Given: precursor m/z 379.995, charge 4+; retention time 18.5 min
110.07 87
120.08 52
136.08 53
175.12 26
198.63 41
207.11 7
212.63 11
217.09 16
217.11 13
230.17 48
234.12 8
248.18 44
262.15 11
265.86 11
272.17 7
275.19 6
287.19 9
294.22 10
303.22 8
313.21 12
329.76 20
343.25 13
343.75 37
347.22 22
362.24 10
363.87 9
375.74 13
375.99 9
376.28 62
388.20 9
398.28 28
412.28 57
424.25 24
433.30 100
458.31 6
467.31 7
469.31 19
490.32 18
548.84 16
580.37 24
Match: [TMT6plex]-K[TMT6plex]VHNFGK[TMT6plex]
Probability: 0.99
Next best: -
Modified residues: a TMT 6/10/11-plex tag on the N-terminus, a TMT 6/10/11-plex tag on K1 and a TMT 6/10/11-plex tag on K7
Share of listed intensity explained: 54%
Bonds covered: 6 of 6
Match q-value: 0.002
Observed mass: 1515.951 Da
What each peak is: 110.07 (immonium H), 120.08 (immonium F), 230.17 (cleaved tag), 275.19 (b3^3), 294.22 (b1^2), 313.21 (b4^3), 343.75 (b2^2), 375.74 (prec-NH3^4), 375.99 (prec-NH3^4 isotope), 376.28 (y1), 412.28 (b3^2), 433.30 (y2), 469.31 (b4^2), 580.37 (y3)

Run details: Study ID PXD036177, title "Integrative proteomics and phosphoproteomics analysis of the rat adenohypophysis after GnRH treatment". Organism of origin: Rattus norvegicus. The sample: material: adenohypophysis; multiplexed conditions: negative control and GnRH (gonadorelin) treated. Protease for the digest: trypsin. Data were collected with HCD fragmentation on Q Exactive HF.